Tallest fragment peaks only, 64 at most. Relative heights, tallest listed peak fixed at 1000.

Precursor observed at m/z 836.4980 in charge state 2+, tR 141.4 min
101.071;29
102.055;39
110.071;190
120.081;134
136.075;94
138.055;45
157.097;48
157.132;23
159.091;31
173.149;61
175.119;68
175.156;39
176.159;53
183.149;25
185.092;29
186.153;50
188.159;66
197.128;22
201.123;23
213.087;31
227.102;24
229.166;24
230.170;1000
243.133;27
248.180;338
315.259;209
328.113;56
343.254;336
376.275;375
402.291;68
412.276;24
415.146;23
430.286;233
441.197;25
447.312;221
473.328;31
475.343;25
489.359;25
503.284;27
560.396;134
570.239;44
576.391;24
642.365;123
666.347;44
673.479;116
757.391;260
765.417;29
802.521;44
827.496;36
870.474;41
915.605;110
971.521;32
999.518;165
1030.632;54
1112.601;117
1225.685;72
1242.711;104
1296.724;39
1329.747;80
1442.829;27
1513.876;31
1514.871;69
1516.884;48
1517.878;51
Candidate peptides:
1. (+229.16)-LSPDDLELLAK(+229.16) 99%
Mods: a TMT 6/10/11-plex tag on the N-terminus and a TMT 6/10/11-plex tag on K11; Error: -2.7 ppm; Explained intensity: 71%; Bonds covered: 9 of 10; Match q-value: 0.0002; Protein: Ecotropic viral integration site 5 protein (Evi5, P97366); Protein positions: 78-88; Protein's organism: Mus musculus
Explained peaks:
101.071;29 "?"
102.055;39 "Imm-E"
110.071;190 "?"
120.081;134 "?"
136.075;94 "?"
138.055;45 "?"
157.097;48 "int. SP-CO"
157.132;23 "?"
159.091;31 "?"
173.149;61 "?"
175.119;68 "?"
175.156;39 "?"
176.159;53 "?"
183.149;25 "?"
185.092;29 "int. SP"
186.153;50 "?"
188.159;66 "?"
197.128;22 "?"
201.123;23 "?"
213.087;31 "int. PD"
227.102;24 "?"
229.166;24 "?"
230.170;1000 "tag ion"
243.133;27 "int. LE"
248.180;338 "?"
315.259;209 "a1"
328.113;56 "int. PDD"
343.254;336 "b1"
376.275;375 "y1"
402.291;68 "a2"
412.276;24 "b2-H2O"
415.146;23 "int. SPDD"
430.286;233 "b2"
441.197;25 "int. PDDL"
447.312;221 "y2"
473.328;31 "?"
475.343;25 "?"
489.359;25 "?"
503.284;27 "?"
560.396;134 "y3"
570.239;44 "int. PDDLE"
576.391;24 "?"
642.365;123 "b4"
666.347;44 "?"
673.479;116 "y4"
757.391;260 "b5"
765.417;29 "?"
802.521;44 "y5"
827.496;36 "precursor-H2O^2"
870.474;41 "b6"
915.605;110 "y6"
971.521;32 "a7"
999.518;165 "b7"
1030.632;54 "y7"
1112.601;117 "b8"
1225.685;72 "b9"
1242.711;104 "y9"
1296.724;39 "b10"
1329.747;80 "y10"
1442.829;27 "?"
1513.876;31 "?"
1514.871;69 "?"
1516.884;48 "?"
1517.878;51 "?"

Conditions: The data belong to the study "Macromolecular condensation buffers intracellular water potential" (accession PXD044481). The sample is from Mus musculus. Sample details: material: primary lung fibroblasts; tmt channels: control, hypoosmotic, hyperosmotic, low temperature, high temperature (duplicates) mixed in one run. Protease used: trypsin. Acquisition: HCD on Q Exactive.